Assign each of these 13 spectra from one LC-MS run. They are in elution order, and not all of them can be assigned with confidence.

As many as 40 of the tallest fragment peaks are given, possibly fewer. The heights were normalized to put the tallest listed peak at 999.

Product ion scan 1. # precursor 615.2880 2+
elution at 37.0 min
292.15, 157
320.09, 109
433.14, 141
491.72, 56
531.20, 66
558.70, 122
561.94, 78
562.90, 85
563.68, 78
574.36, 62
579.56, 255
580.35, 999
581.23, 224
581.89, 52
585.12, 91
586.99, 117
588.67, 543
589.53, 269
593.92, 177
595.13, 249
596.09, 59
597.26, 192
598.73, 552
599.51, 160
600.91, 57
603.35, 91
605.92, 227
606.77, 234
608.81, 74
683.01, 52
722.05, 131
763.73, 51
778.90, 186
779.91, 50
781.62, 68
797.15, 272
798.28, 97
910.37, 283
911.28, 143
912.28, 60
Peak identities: y7 (797.15), y8 (910.37), b2 (320.09), b3 (433.14), a2 (292.15), y7 isotope (798.28), y8 isotope (911.28)
Best hit: (+57.02)-VYIGGEDYEK
Confidence in the match: 40%
Not ruled out: something unlisted (60%)

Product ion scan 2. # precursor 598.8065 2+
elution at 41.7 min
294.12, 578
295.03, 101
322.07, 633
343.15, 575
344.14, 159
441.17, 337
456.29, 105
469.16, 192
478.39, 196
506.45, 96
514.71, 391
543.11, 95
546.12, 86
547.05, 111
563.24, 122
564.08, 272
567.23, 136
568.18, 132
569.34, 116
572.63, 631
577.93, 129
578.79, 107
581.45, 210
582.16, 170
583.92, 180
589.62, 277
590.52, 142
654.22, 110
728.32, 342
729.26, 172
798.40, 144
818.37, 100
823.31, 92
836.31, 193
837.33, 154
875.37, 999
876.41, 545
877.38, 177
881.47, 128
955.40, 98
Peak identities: y3 (343.15), y4 (456.29), y7 (728.32), y8 (875.37), b2 (322.07), b3 (469.16), b5 (654.22), b7-H2O (836.31), a2 (294.12), a3 (441.17), parent-H2O^2 (589.62), y7 isotope (729.26), y8 isotope (876.41)
Best hit: (+57.02)-TYFQGSLPAR
Confidence in the match: 55%
Not ruled out: something unlisted (45%)

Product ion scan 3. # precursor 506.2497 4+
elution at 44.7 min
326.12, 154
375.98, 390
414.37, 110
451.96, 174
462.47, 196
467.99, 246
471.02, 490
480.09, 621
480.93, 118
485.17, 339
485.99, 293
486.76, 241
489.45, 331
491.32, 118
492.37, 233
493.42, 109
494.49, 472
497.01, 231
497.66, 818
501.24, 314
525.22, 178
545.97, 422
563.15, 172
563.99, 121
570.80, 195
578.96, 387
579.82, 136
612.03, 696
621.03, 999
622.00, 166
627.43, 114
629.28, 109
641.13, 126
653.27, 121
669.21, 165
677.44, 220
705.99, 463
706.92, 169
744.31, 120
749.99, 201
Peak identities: y7^2 (497.66), y8^2 (563.15), y8^3 (375.98), y9^2 (621.03), y10^2 (677.44), y10^3 (451.96), y11^2 (705.99), y11^3 (471.02), b4 (467.99), b5 (525.22), b7 (669.21), b15^3 (578.96), b12-H2O^2 (653.27), b6 or b11^2 (612.03)
Best hit: HGSWGSGLDMH(+57.02)TKPWIR
Confidence in the match: 50%
Not ruled out: HGSWGSGLDMHTK(+57.02)PWIR (15%); something unlisted (35%)
Same sequence; the site is what is uncertain.

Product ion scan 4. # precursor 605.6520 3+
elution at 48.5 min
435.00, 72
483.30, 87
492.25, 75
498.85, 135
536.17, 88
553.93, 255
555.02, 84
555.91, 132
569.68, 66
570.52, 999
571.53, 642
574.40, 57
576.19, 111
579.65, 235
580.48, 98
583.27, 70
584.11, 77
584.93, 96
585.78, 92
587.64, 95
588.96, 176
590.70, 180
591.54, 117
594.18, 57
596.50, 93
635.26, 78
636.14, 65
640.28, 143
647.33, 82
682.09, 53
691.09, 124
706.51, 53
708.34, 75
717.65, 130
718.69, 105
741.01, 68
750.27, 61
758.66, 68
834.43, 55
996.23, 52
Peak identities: y5 (536.17), y6 (635.26), y7 (706.51), b8^2 (498.85), b10^2 (590.70), b11^2 (640.28), b12^2 (691.09)
Best hit: (+57.02)-DVRPITEQIAVTAGC(+57.02)K
Confidence in the match: 30%
Not ruled out: something unlisted (70%)

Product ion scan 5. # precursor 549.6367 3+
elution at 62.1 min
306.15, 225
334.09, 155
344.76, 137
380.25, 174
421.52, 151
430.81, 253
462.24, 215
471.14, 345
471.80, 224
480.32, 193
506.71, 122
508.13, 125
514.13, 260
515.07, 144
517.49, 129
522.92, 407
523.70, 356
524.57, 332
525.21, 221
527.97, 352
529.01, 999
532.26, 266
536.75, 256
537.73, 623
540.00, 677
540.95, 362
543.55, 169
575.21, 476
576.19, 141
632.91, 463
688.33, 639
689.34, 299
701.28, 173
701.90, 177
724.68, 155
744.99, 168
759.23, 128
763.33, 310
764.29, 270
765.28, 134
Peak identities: y4 (462.24), y5 (575.21), y6 (688.33), y6^2 (344.76), y12^2 (701.28), y13^2 (744.99), b6 (759.23), b6^2 (380.25), b7^2 (430.81), b8^2 (480.32), b9^2 (536.75), y5 isotope (576.19), y6 isotope (689.34)
Best hit: (+57.02)-TSDRLETVILDVTK
Confidence in the match: 80%
Not ruled out: something unlisted (20%)

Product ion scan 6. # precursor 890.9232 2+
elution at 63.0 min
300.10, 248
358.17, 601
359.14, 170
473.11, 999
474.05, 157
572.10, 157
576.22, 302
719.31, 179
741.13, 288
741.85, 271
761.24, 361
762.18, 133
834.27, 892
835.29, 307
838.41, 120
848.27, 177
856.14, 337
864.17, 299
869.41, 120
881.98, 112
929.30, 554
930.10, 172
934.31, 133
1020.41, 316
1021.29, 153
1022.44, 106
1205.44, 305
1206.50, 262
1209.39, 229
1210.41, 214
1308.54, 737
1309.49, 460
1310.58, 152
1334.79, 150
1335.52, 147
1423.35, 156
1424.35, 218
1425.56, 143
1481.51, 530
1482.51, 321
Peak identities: y3 (358.17), y4 (473.11), y5 (572.10), y6 (719.31), y7 (834.27), y9 (1020.41), y11 (1205.44), y13 (1481.51), y13^2 (741.13), b2 (300.10), b4 (576.22), b6 (761.24), b7 (848.27), b10 (1209.39), b11 (1308.54), b8-H2O (929.30), parent-H2O^2 (881.98), y3 isotope (359.14), y4 isotope (474.05), b6 isotope (762.18), y7 isotope (835.29), b8-H2O isotope (930.10), y9 isotope (1021.29), y11 isotope (1206.50), b10 isotope (1210.41), b11 isotope (1309.49), y13 isotope (1482.51)
Best hit: (+57.02)-IEFEGQSVDFVDPNK
Confidence in the match: 70%
Not ruled out: something unlisted (30%)

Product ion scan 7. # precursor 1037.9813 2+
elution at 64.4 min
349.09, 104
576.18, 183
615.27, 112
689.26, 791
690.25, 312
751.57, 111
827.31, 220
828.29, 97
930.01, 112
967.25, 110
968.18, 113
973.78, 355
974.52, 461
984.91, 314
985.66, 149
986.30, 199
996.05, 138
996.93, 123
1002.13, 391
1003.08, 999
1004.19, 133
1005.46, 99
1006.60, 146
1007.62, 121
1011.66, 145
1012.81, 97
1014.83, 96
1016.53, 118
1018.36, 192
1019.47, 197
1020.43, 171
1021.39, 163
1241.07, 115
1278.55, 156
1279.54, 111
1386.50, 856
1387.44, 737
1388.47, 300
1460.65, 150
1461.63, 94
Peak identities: y6 (827.31), y11 (1386.50), b2 (349.09), b4 (576.18), b5 (689.26), b8-H2O (1018.36), b8-NH3 (1019.47), b12-H2O (1460.65), b5 isotope (690.25), y6 isotope (828.29), y11 isotope (1387.44)
Best hit: (+57.02)-YQLNLPSYPDTEC(+57.02)VYR
Confidence in the match: 40%
Not ruled out: something unlisted (60%)

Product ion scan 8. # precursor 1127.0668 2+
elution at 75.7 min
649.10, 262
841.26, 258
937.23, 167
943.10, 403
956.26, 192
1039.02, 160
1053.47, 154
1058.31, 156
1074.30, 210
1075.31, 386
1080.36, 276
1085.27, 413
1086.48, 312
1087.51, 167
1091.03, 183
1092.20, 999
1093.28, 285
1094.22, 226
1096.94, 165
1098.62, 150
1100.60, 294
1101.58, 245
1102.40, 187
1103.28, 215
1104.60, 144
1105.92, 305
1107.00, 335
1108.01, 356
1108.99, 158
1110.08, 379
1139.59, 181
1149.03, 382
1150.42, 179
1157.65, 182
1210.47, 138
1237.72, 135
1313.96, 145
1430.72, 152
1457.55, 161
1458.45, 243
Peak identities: y7 (841.26), y8 (956.26), y9 (1085.27), y13 (1457.55), b11-H2O (1150.42)
Best hit: (+57.02)-QILVGDIGDTVEDPYTSFVK
Confidence in the match: 35%
Not ruled out: something unlisted (65%)

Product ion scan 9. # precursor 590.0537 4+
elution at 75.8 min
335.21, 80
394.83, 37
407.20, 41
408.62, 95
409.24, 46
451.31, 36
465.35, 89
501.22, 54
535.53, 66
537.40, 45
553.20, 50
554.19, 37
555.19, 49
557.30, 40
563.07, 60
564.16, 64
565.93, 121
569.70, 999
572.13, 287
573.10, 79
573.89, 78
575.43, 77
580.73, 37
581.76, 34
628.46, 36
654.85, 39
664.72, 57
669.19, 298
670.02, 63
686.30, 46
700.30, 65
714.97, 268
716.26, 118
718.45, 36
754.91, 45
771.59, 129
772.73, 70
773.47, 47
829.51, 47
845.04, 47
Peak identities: y4 (553.20), y5 (700.30), y11^2 (686.30), y12^2 (714.97), y13^2 (771.59), y14^2 (845.04), b5 (669.19), b5^2 (335.21), b6^2 (408.62), b7^2 (465.35), b12^2 (716.26), b14^2 (829.51), b5 isotope (670.02)
Best hit: IRFHDFLGDSWGILFSH(+57.02)PR
Confidence in the match: 65%
Not ruled out: something unlisted (35%)

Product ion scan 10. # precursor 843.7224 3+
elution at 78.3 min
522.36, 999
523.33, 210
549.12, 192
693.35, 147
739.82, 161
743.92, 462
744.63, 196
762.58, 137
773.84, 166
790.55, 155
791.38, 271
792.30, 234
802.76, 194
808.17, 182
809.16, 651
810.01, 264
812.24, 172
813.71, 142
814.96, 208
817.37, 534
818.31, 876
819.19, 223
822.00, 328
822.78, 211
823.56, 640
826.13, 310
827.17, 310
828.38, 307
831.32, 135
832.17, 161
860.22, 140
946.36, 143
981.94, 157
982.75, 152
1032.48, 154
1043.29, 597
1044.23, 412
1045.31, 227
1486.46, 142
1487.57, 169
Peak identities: y8 (946.36), y9 (1043.29), y9^2 (522.36), b4 (549.12), b7 (860.22), b11^2 (693.35), b12^2 (743.92), y7-H2O (831.32), y17-H2O^2 (981.94), b14-H2O^2 or y7-NH3 (832.17), b18-H2O^2 or y18-H2O^2 (1032.48), y9 isotope (1044.23)
Best hit: (+57.02)-YNLTPTIFFC(+57.02)ATPPDDGNLC(+57.02)R
Confidence in the match: 35%
Not ruled out: something unlisted (65%)

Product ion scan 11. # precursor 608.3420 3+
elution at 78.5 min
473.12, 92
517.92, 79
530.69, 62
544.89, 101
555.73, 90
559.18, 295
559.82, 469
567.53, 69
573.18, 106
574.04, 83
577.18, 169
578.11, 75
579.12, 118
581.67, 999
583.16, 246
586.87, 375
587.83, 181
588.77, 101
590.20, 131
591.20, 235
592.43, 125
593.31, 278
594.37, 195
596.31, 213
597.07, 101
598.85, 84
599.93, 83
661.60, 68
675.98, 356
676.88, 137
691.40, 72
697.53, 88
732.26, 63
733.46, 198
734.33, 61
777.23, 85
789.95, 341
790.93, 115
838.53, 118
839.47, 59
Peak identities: y4 (577.18), y11^2 (675.98), y12^2 (733.46), y13^2 (789.95), y14^2 (838.53), b4 (473.12), b9^2 (517.92), b10^2 (567.53), y4 isotope (578.11)
Best hit: FPLDPLITHVLPFE(+57.02)K
Confidence in the match: 20%
Not ruled out: FPLDPLITH(+57.02)VLPFEK (15%); something unlisted (65%)
Same sequence; the site is what is uncertain.

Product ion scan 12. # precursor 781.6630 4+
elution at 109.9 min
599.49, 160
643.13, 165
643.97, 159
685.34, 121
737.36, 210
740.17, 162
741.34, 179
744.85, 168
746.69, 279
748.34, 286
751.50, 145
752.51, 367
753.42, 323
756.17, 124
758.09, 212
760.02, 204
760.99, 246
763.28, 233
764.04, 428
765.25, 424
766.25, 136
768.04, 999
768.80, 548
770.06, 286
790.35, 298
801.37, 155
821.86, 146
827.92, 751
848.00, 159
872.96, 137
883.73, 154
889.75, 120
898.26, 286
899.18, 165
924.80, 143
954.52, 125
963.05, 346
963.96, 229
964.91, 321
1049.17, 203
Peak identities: y14^2 (848.00), y16^2 (963.05), y19^3 (752.51), y21^3 (827.92)
Best hit: SQLQSVLLC(+57.02)GIETQAC(+57.02)ILNTALDLLH(+57.02)R
Confidence in the match: 25%
Not ruled out: SQLQSVLLC(+57.02)GIETQAC(+57.02)ILNTALD(+57.02)LLHR (10%); something unlisted (65%)
Same sequence; the site is what is uncertain.

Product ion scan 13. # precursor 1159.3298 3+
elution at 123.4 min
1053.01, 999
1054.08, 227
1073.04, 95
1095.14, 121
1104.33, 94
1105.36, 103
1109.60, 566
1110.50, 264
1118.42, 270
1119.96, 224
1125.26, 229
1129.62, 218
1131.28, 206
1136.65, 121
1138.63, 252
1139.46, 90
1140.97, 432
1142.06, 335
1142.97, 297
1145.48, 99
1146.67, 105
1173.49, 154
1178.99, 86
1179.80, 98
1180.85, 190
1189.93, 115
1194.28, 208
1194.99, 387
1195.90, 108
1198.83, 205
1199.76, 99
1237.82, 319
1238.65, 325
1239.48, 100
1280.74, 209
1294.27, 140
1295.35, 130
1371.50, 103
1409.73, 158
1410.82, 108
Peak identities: y19^2 (1053.01), y20^2 (1109.60), y22^2 (1194.28), y23^2 (1237.82), y24^2 (1294.27)
Best hit: VLEDSLTEISGLIPEVLNMFPILLRIPGLPGK via the M+2 peak
Confidence in the match: 60%
Not ruled out: something unlisted (40%)

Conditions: Sample details: material: liver. Cleaved with trypsin. MS/MS fragmentation: CID. Fragments were measured at unit resolution, so match them within 0.5 m/z.